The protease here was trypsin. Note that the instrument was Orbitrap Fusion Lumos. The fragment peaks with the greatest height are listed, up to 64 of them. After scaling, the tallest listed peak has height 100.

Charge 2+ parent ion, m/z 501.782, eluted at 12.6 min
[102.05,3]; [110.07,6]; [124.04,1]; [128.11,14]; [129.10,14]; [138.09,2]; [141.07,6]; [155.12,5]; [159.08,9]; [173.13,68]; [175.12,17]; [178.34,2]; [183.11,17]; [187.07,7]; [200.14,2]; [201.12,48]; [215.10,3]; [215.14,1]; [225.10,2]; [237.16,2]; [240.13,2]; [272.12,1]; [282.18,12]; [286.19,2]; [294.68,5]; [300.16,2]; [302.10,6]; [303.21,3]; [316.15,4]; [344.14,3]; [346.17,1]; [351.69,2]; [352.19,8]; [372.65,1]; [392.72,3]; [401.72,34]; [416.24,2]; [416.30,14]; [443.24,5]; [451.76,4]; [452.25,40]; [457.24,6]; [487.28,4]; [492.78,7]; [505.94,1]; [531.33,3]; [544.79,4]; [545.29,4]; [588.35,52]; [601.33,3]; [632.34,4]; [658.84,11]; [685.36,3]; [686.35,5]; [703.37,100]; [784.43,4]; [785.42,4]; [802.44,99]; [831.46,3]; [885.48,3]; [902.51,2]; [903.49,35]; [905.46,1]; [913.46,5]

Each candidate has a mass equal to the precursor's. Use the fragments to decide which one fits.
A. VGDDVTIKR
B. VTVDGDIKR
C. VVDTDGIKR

B fits best.

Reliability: 0.99
Peak assignments:
- 173.13: a2
- 175.12: y1
- 183.11: b2-H2O
- 201.12: b2
- 215.10: internal VD
- 272.12: internal VDG
- 282.18: b3-H2O
- 286.19: y2-NH3
- 294.68: y5^2
- 303.21: y2
- 316.15: internal TVD
- 352.19: y6^2
- 392.72: y7-H2O^2
- 401.72: y7^2
- 416.30: y3
- 443.24: y8-H2O^2
- 452.25: y8^2
- 492.78: precursor-H2O^2
- 531.33: y4
- 588.35: y5
- 685.36: y6-H2O
- 686.35: y6-NH3
- 703.37: y6
- 784.43: y7-H2O
- 785.42: y7-H2O+i
- 802.44: y7
- 885.48: y8-H2O
- 903.49: y8